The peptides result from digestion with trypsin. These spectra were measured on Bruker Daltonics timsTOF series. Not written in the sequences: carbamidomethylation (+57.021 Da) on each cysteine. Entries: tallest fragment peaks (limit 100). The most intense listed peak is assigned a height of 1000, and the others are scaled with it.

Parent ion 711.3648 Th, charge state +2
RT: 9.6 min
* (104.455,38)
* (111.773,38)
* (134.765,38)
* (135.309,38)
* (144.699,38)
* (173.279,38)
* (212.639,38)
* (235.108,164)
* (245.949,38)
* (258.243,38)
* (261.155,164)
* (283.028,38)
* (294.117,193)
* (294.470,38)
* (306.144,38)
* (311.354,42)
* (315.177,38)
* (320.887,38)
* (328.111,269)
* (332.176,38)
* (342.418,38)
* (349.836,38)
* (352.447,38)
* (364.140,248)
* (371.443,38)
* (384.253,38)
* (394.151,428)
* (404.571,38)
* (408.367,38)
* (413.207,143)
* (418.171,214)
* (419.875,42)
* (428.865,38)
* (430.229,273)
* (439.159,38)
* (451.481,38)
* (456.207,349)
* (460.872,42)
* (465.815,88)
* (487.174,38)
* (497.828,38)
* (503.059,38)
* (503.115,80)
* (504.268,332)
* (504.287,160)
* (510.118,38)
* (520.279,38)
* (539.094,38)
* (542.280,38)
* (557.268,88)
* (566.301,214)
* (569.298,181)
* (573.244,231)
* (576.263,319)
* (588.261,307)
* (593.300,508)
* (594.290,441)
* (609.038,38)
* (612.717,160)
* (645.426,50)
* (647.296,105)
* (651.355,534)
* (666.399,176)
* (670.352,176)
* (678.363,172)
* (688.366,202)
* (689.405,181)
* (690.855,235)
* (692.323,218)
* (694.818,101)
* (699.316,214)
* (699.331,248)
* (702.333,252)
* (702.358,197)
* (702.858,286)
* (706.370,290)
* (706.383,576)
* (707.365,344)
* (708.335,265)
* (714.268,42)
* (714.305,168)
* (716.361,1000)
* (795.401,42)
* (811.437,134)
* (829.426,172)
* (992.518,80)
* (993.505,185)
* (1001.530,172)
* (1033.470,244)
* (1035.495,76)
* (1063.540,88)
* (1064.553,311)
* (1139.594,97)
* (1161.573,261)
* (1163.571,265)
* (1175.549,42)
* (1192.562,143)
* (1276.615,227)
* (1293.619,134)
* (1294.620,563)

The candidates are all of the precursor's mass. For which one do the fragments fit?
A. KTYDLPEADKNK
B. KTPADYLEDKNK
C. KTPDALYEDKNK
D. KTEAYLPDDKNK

KTEAYLPDDKNK, candidate D.

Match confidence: 99%
Fragment annotation:
261.155: y2
328.111: internal-PDD
413.207: b4-NH3
430.229: b4
456.207: internal-PDDK
504.287: y4
576.263: b5-NH3
593.300: b5
688.366: b6-H2O
699.331: y6-NH3
702.358: prec-H2O(2+)
702.858: prec-NH3(2+)
706.383: b6
716.361: y6
811.437: y7-H2O
829.426: y7
992.518: y8
1033.470: b9
1063.540: y9
1161.573: b10
1175.549: y10-NH3
1192.562: y10
1276.615: y11-NH3
1293.619: y11